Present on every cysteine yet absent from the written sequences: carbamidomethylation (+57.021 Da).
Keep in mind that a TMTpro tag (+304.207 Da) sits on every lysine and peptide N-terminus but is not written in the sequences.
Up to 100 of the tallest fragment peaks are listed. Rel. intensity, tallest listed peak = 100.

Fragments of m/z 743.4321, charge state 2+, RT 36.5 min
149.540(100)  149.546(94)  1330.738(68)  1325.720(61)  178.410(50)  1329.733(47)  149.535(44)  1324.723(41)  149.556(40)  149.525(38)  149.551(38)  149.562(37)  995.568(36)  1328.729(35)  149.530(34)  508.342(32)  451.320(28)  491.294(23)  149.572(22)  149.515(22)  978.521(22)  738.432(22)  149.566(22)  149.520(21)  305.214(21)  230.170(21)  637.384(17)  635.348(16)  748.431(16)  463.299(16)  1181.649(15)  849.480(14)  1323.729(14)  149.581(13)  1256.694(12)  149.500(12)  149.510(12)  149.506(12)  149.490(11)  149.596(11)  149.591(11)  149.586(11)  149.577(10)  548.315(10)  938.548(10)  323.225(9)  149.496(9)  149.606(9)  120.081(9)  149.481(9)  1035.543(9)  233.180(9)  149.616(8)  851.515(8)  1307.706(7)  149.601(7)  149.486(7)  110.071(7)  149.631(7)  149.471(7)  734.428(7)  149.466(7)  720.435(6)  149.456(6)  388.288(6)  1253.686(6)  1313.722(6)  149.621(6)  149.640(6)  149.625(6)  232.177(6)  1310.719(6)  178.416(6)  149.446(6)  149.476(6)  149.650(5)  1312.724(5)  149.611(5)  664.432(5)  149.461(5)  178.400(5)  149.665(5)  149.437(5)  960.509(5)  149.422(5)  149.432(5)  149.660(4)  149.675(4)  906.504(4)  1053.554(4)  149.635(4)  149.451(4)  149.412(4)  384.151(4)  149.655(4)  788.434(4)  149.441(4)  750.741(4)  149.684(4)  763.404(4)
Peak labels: y1 at 451.320, y2 at 508.342, y3 at 637.384, y4 at 738.432, y5 at 851.515, y6 at 938.548, y7 at 995.568, b1 at 491.294, b2 at 548.315, b3 at 635.348, b4 at 748.431, b5 at 849.480, b6 at 978.521, b7 at 1035.543, b6-18 at 960.509, a1 at 463.299, a4 at 720.435, parent-18^2+ at 734.428, cleaved tag at 305.214
Putative peptide: WGSLTEGK
Estimated confidence: 99%
Lower-ranked matches: -
PTMs: only the fixed ones
Molecular formula: C55[13C]14H110N12[15N]4O19
Precursor mass error: +0.8 ppm
Matched intensity: 20%
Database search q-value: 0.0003
Protein's organism: Homo sapiens
Residues the ladder does not order: none

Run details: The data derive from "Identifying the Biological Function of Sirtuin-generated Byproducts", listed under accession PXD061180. Organism of origin: Homo sapiens. Experimental condition: strain: HCT116; material: cell lysate; extract: soluble fraction after 48-58 °C heat gradient; multiplexed treatments: water control, O-acetyl-ADP-ribose, ADP-ribose, nicotinamide, NAD, AMP (1 mM each). The protein sample was treated with trypsin for digestion. Acquisition details: instrument Orbitrap Fusion Lumos, fragmentation HCD.